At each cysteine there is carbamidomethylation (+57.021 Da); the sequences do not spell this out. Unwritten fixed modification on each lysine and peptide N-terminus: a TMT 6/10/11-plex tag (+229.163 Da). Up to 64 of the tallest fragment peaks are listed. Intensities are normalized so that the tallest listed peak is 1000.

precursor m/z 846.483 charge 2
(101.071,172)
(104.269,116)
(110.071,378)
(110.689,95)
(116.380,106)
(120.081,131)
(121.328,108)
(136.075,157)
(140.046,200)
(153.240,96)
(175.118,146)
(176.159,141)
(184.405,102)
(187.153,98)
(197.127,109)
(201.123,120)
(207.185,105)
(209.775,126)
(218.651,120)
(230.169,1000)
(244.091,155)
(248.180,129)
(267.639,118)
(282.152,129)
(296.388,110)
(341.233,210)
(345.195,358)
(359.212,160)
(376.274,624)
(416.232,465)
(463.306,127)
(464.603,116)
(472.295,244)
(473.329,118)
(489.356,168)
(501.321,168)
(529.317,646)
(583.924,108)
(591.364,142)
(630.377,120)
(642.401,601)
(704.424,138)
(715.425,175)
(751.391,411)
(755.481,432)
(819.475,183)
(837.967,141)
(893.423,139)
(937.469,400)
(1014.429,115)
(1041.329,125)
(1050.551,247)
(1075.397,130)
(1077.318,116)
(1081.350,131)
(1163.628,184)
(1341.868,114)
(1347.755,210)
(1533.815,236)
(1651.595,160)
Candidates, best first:
1. DALLLWCQSK	secure
Modifications: only the fixed ones; Theoretical neutral mass: 1690.9482 Da; Share of listed intensity explained: 51%; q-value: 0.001; Protein match: Spectrin beta chain (NEMVEDRAFT_v1g165235, A7S1C0); Residues whose order the peaks leave open: none
Labelled peaks: imm. Q 101.071 | whole tag 230.169 | b1 345.195 | y1 376.274 | b2 416.232 | y2 463.306 | a3 501.321 | b3 529.317 | y3 591.364 | b4 642.401 | y4 751.391 | b5 755.481 | prec-NH3++ 837.967 | y5 937.469 | y6 1050.551 | y7 1163.628 | y9 1347.755

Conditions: Sample species: Nematostella vectensis. Conditions of this sample: material: decellularized mesoglea (extracellular matrix). Enzyme used for proteolysis: trypsin. Instrument: Q Exactive.